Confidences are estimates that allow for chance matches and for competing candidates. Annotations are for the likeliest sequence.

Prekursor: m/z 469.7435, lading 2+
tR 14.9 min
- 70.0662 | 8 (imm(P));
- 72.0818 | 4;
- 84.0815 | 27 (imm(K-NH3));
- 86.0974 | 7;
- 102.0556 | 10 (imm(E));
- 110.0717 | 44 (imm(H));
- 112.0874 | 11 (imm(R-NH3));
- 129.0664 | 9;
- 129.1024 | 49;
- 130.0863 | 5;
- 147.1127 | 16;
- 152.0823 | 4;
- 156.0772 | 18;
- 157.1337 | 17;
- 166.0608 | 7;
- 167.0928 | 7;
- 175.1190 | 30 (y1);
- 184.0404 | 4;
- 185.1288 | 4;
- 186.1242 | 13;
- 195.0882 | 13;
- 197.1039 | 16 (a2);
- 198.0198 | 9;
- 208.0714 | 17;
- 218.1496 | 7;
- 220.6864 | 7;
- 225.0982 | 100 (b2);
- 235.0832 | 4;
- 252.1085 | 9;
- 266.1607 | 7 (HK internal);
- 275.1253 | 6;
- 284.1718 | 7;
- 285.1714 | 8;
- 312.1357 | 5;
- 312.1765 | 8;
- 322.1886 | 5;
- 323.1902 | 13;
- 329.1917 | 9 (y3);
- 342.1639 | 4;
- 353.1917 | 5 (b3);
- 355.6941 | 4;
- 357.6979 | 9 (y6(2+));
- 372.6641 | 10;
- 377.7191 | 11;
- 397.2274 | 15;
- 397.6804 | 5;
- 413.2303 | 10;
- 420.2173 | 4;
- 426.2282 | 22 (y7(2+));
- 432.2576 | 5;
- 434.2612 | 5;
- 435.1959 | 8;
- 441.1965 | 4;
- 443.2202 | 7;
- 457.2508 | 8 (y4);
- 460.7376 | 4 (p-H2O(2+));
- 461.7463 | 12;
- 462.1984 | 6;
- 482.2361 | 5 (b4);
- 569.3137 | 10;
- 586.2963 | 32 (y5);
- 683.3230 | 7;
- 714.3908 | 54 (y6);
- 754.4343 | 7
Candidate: SHKEQPGR
How sure: 99%
Modified residues: none; Precursor mass error: -0.6 ppm; Intensity explained: 49%; Precursor neutral mass: 937.472 Da; Order not fixed by the main ion series: P6-G7

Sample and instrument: Sample source (organism): Homo sapiens. Protein digestion was performed with trypsin. The instrument was Q Exactive HF-X, and the fragmentation method was HCD.